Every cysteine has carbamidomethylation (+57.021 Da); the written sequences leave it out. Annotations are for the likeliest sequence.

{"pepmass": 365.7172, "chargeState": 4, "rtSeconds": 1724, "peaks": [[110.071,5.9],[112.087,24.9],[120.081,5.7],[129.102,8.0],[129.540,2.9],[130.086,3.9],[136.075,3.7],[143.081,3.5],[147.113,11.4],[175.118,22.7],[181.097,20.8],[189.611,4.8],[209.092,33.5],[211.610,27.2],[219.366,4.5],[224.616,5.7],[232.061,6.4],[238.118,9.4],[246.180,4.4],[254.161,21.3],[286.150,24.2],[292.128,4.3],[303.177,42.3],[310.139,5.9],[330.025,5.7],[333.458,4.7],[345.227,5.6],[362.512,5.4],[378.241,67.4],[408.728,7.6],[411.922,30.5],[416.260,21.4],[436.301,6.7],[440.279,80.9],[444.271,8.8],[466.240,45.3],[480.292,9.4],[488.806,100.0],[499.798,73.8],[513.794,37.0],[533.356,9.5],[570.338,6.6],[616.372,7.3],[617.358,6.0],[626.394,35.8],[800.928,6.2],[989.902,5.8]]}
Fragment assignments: 175.118: y1; 303.177: y2; 416.260: y3; 626.394: y5; 440.279: y7++; 488.806: y8++; 378.241: y9+++; 411.922: y10+++; 444.271: y11+++; 333.458: y11++++; 286.150: y2-NH3; 480.292: y8-NH3++; 209.092: b2-H2O; 310.139: b3-H2O; 466.240: b4-H2O; 408.728: b7-H2O++; 513.794: b9-H2O++; 570.338: b10-H2O++; 254.161: internal-RP; 112.087: imm(R-NH3)
Proposed peptide: EPTRPPRPILQR
How sure: very strong
Competing matches: none
Chemical formula: C64H110N22O17
Monoisotopic mass: 1458.8419 Da
Backbone bonds with an ion: 9 of 11
Source protein: OTU domain-containing protein 7B (OTUD7B, Q6GQQ9)
Protein positions: 74-85
Organism: Homo sapiens
Observed mass: 1458.840 Da
Order not shown by the fragments: P6-R7, P8-I9

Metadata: The material is from Homo sapiens. Protein cleavage by trypsin. Frag. method: HCD.